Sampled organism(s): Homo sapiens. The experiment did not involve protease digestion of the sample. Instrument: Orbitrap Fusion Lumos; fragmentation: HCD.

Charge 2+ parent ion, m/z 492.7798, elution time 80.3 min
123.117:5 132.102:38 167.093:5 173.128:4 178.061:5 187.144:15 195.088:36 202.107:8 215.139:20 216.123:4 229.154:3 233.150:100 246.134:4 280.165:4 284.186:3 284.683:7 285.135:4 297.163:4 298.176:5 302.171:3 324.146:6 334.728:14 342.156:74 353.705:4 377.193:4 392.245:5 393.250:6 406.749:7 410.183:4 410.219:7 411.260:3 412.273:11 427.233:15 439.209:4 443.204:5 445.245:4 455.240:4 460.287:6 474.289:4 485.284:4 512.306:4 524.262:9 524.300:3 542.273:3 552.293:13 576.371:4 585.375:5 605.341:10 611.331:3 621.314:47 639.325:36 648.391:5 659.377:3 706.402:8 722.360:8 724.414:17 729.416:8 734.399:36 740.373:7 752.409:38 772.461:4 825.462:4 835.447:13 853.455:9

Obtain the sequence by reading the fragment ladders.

Charge 2+ and m/z 492.7798 put the neutral mass of the precursor at 983.545 Da.

b ladder, read from the N-terminal end, beginning with a proton (1.007):
b2 195.088: +194.081 = tentatively G + H, order unknown
b3 342.156: +147.068 = F
b4 439.209: +97.053 = P
b5 552.293: +113.084 = L/I
b6 639.325: +87.032 = S
b7 752.409: +113.084 = L/I
b8 853.455: +101.046 = T
Whole peptide (MH+, less water) minus the last b ion: 113.09 = L/I

So far the sequence reads (194.081 Da)FPLSLTL, with masses in place of the unread parts. Each L may be isoleucine.

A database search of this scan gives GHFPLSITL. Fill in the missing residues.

194.081: GH, 194.080 by calculation
Total: 983.544 Da calculated, 983.545 Da from the precursor.

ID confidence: near certain
Interpreted peaks:
  132.102 y1
  167.093 a2
  195.088 b2
  215.139 y2-H2O
  233.150 y2
  280.165 internal PLS-H2O
  285.135 internal HF
  298.176 internal PLS
  302.171 internal SIT
  324.146 b3-H2O
  342.156 b3
  411.260 internal PLSI
  427.233 b8 2+
  439.209 b4
  445.245 internal FPLS
  512.306 internal PLSIT
  524.300 a5
  552.293 b5
  611.331 a6
  621.314 b6-H2O
  639.325 b6
  724.414 a7
  734.399 b7-H2O
  752.409 b7
  772.461 y7-H2O
  825.462 a8
  835.447 b8-H2O
  853.455 b8